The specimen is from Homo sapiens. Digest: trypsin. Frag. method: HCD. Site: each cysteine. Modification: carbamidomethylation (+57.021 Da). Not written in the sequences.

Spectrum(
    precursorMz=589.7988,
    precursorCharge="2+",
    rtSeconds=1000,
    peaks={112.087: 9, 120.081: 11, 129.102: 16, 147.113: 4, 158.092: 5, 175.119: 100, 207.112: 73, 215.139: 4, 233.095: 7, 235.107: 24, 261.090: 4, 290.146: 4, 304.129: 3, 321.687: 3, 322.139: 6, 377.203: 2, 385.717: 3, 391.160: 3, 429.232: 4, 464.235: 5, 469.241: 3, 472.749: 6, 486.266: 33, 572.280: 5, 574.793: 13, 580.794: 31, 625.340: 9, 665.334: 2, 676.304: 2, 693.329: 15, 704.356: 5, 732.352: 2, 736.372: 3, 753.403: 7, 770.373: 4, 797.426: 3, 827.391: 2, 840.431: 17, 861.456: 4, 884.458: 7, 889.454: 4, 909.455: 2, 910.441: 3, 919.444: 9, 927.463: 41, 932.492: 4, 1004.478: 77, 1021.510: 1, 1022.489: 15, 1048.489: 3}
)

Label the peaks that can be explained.
m/z 175.119: y1+ +R
m/z 290.146: y2+ +D
m/z 486.266: y4+ +PV
m/z 321.687: y5++ +R
m/z 385.717: y6++ +Q
m/z 429.232: y7++ +S
m/z 472.749: y8++ +S
m/z 235.107: b2+ +SF
m/z 322.139: b3+ +S
m/z 693.329: b6+ +SQR
m/z 889.454: b8+ +PV
m/z 1004.478: b9+ +D
m/z 158.092: y1-NH3+
m/z 469.241: y4-NH3+
m/z 625.340: y5-NH3+
m/z 753.403: y6-NH3+
m/z 377.203: y6-NH3++
m/z 840.431: y7-NH3+
m/z 927.463: y8-NH3+
m/z 464.235: y8-NH3++
m/z 304.129: b3-H2O+
m/z 391.160: b4-H2O+
m/z 676.304: b6-NH3+
m/z 207.112: a2+
m/z 665.334: a6+
m/z 861.456: a8+
m/z 580.794: p-H2O++
m/z 112.087: imm(R-NH3)
m/z 120.081: imm(F)

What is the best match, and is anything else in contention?
* SFSSQRPVDR	near certain, 99%

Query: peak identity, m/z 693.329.
m/z 693.329: b6+, the first 6 residues (SFSSQR), charge 1+.